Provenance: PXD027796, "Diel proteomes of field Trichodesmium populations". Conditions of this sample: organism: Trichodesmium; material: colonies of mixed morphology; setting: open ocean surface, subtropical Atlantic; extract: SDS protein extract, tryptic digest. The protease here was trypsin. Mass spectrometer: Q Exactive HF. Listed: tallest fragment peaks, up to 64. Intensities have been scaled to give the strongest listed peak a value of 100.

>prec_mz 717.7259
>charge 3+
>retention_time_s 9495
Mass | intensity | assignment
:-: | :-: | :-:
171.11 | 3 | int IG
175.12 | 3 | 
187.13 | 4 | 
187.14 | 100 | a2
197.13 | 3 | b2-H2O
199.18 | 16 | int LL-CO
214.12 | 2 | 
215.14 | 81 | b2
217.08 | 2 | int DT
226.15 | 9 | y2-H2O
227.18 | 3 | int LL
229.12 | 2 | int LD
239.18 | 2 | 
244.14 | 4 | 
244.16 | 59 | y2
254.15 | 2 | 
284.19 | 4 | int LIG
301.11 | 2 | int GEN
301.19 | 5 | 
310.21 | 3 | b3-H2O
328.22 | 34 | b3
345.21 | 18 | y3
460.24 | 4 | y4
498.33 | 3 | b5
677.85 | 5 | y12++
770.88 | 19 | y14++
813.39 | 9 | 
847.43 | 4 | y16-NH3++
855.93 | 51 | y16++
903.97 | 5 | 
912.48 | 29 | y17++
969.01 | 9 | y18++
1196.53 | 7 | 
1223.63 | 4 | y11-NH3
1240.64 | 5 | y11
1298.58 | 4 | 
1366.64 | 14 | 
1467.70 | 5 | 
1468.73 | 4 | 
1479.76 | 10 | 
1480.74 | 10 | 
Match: TLLIGLGENPDREGLLDTPK
Reliability: confident
Precursor mass error: -1.1 ppm
Matched intensity: 84%
Cleavages seen: 10 of 19
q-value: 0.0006
Neutral mass: 2150.156 Da
Order not fixed by the main ion series: T1-L2, G7-E8, P10-L16, P19-K20